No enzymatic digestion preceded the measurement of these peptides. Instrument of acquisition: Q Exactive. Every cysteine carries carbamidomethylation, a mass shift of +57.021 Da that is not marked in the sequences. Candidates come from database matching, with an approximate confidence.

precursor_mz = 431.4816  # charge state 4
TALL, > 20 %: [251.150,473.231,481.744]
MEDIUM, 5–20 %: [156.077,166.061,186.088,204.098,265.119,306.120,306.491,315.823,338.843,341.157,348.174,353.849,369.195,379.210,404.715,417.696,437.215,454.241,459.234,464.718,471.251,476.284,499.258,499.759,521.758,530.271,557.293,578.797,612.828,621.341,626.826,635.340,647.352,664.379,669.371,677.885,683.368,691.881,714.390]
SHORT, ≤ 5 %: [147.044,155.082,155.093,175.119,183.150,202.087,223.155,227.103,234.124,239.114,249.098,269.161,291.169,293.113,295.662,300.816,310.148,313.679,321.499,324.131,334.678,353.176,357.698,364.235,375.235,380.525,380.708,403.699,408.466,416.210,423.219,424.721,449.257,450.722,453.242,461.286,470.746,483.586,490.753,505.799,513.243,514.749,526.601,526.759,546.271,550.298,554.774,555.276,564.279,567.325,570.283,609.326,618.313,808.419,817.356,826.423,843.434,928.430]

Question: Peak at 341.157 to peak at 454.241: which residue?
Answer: Spacing 113.084 -> leucine or isoleucine (L/I), residue mass 113.084.

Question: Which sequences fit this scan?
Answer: KEDRRYNPPIIHQG, probability 0.99

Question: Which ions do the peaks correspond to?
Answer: 473.231 b7-NH3++; 481.744 b7++; 251.150 int IH; 186.088 y2-H2O; 341.157 y3; 626.826 b10-NH3++; 635.340 b10++; 521.758 b8-NH3++; 454.241 y4; 691.881 b11++; 204.098 y2; 437.215 y4-NH3; 683.368 b11-NH3++; 530.271 b8++; 578.797 b9++; 647.352 y6-NH3; 664.379 y6; 379.210 int IHQ; 353.849 b8+++; 567.325 y5; 570.283 b9-NH3++; 364.235 int IIH; 324.131 y3-NH3; 550.298 y5-NH3; 223.155 int IH-CO; 424.721 b6++; 416.210 b6-NH3++; 321.499 b7+++; 461.286 int PIIH; 334.678 b5-NH3++

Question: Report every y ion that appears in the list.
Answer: y2, y3, y4, y5 and y6.

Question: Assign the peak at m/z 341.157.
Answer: m/z 341.157: y3, the last 3 residues (HQG), charge 1+.